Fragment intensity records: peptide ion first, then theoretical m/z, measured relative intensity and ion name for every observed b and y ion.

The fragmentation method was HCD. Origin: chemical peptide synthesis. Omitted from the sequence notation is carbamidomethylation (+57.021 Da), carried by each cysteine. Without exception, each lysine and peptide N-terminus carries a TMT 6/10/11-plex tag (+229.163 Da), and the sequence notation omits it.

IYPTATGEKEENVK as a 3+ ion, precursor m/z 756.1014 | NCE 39
343.254  100 "b1+"
376.276  60 "y1+"
475.344  11 "y2+"
506.318  58 "b2+"
589.387  15 "y3+"
602.869  16 "y6++"
603.370  8 "b3+"
667.390  5 "y7++"
695.901  8 "y8++"
704.418  8 "b4+"
710.416  4 "b9++"
718.430  12 "y4+"
746.425  10 "y9++"
775.455  10 "b5+"
781.943  8 "y10++"
832.467  8 "y11++"
839.459  5 "b11++"
847.472  10 "y5+"
880.993  45 "y12++"
896.480  5 "b12++"
946.014  5 "b13++"
962.525  26 "y13++"
1062.567  3 "b8+"

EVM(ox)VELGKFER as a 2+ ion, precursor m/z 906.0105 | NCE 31
175.119  38 "y1+"
304.162  3 "y2+"
359.213  51 "b1+"
451.230  4 "y3+"
458.281  32 "b2+"
489.800  3 "y6++"
603.856  2 "y8++"
605.317  7 "b3+"
677.374  3 "y9++"
704.385  5 "b4+"
726.908  10 "y10++"
808.488  3 "y4+"
818.955  14 "b10++"
833.428  13 "b5+"
865.509  100 "y5+"
946.512  4 "b6+"
978.593  28 "y6+"
1107.636  17 "y7+"
1206.704  14 "y8+"
1353.740  7 "y9+"
1452.808  5 "y10+"
1636.902  8 "b10+"

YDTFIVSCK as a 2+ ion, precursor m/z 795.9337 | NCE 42
376.276  38 "y1+"
393.234  32 "b1+"
508.260  100 "b2+"
536.306  23 "y2+"
609.308  48 "b3+"
623.338  46 "y3+"
722.407  26 "y4+"
756.377  64 "b4+"
835.491  10 "y5+"
869.461  33 "b5+"
968.529  12 "b6+"
982.559  5 "y6+"
1055.561  2 "b7+"
1083.607  4 "y7+"
1198.634  2 "y8+"

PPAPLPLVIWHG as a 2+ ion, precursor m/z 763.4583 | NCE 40
213.098  85 "y2+"
327.223  3 "b1+"
399.178  14 "y3+"
424.276  1 "b2+"
495.313  48 "b3+"
512.262  2 "y4+"
592.366  5 "b4+"
705.450  100 "b5+"
802.502  2 "b6+"
821.467  2 "y7+"
915.586  52 "b7+"
1014.655  39 "b8+"
1127.739  17 "b9+"

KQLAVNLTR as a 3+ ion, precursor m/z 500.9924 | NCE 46
175.119  83 "y1+"
276.167  9 "y2+"
294.218  22 "b1++"
358.247  58 "b2++"
389.251  7 "y3+"
414.789  66 "b3++"
450.308  100 "b4++"
499.842  29 "b5++"
503.294  14 "y4+"
556.863  41 "b6++"
602.362  12 "y5+"
613.405  1 "b7++"
663.929  2 "b8++"
673.399  25 "y6+"
715.487  7 "b2+"
786.483  12 "y7+"
828.571  4 "b3+"
899.608  7 "b4+"
914.542  15 "y8+"
998.676  2 "b5+"
1112.719  2 "b6+"

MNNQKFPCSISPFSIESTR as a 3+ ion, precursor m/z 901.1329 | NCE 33
175.119  34 "y1+"
276.167  8 "y2+"
361.211  24 "b1+"
363.199  38 "y3+"
475.254  10 "b2+"
492.241  9 "y4+"
537.810  95 "b5++"
589.297  14 "b3+"
605.325  5 "y5+"
611.344  89 "b6++"
659.871  10 "b7++"
692.357  17 "y6+"
717.355  18 "b4+"
739.886  26 "b8++"
740.859  6 "y13++"
783.402  45 "b9++"
839.426  15 "y7+"
839.944  31 "b10++"
883.460  59 "b11++"
936.479  65 "y8+"
993.022  11 "y15++"
1005.521  14 "b13++"
1023.511  64 "y9+"
1049.037  20 "b14++"
1057.051  6 "y16++"
1074.613  16 "b5+"
1105.579  6 "b15++"
1136.595  20 "y10+"
1170.100  8 "b16++"
1171.094  17 "y18++"
1221.681  17 "b6+"
1223.627  29 "y11+"
1264.140  14 "b18++"
1383.657  13 "y12+"
1480.710  100 "y13+"
1627.778  22 "y14+"

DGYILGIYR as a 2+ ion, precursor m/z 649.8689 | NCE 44
175.119  82 "y1+"
338.182  12 "y2+"
345.197  29 "b1+"
402.219  21 "b2+"
508.288  16 "y4+"
565.282  100 "b3+"
621.372  12 "y5+"
678.366  69 "b4+"
734.456  7 "y6+"
791.450  23 "b5+"
848.472  79 "b6+"
897.519  5 "y7+"
954.541  52 "y8+"
961.556  6 "b7+"

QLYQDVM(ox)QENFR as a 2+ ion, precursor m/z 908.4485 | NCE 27
175.119  15 "y1+"
322.187  6 "y2+"
358.229  55 "b1+"
436.230  20 "y3+"
471.313  38 "b2+"
565.273  5 "y4+"
634.376  18 "b3+"
693.331  7 "y5+"
762.435  13 "b4+"
840.367  4 "y6+"
877.462  100 "b5+"
939.435  30 "y7+"
976.530  16 "b6+"
1054.462  7 "y8+"
1123.566  5 "b7+"
1182.521  4 "y9+"
1345.584  8 "y10+"
1380.667  4 "b9+"
1458.668  6 "y11+"

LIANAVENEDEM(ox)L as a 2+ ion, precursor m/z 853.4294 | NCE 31
132.102  1 "y1+"
279.137  52 "y2+"
343.254  19 "b1+"
408.180  6 "y3+"
456.338  23 "b2+"
523.207  2 "y4+"
527.375  21 "b3+"
641.418  26 "b4+"
712.456  78 "b5+"
811.524  100 "b6+"
940.567  56 "b7+"
1054.609  17 "b8+"
1183.652  21 "b9+"
1298.679  20 "b10+"
1427.722  14 "b11+"

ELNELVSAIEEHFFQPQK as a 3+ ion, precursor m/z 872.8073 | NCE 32
376.276  15 "y1+"
580.824  19 "y7++"
601.387  100 "y3+"
645.346  15 "y8++"
715.382  9 "b4+"
729.446  13 "y4+"
797.420  49 "b12++"
828.466  18 "b5+"
870.954  43 "b13++"
876.514  51 "y5+"
927.535  27 "b6+"
944.488  33 "b14++"
1008.517  39 "b15++"
1023.582  27 "y6+"
1085.604  16 "b8+"
1160.641  12 "y7+"
1198.688  12 "b9+"
1327.731  11 "b10+"
1456.773  21 "b11+"

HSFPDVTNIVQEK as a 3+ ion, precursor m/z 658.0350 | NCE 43
227.634  2 "b2++"
301.168  11 "b3++"
349.695  3 "b4++"
367.229  31 "b1+"
376.276  65 "y1+"
407.208  84 "b5++"
454.261  46 "b2+"
456.742  16 "b6++"
505.318  57 "y2+"
507.266  10 "b7++"
564.288  6 "b8++"
601.330  100 "b3+"
620.830  4 "b9++"
633.377  64 "y3+"
732.445  48 "y4+"
813.409  60 "b5+"
845.529  4 "y5+"
912.478  11 "b6+"
959.572  3 "y6+"
1013.525  4 "b7+"
1127.568  13 "b8+"

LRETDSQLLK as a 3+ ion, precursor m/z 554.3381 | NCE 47
250.181  13 "b2++"
314.703  6 "b3++"
343.254  15 "b1+"
365.226  7 "b4++"
376.276  100 "y1+"
422.740  67 "b5++"
466.256  11 "b6++"
489.360  69 "y2+"
499.355  6 "b2+"
530.285  25 "b7++"
586.827  5 "b8++"
602.444  22 "y3+"
628.398  3 "b3+"
729.446  3 "b4+"
817.534  6 "y5+"
844.473  23 "b5+"
931.505  8 "b6+"
1059.563  10 "b7+"
1285.731  2 "b9+"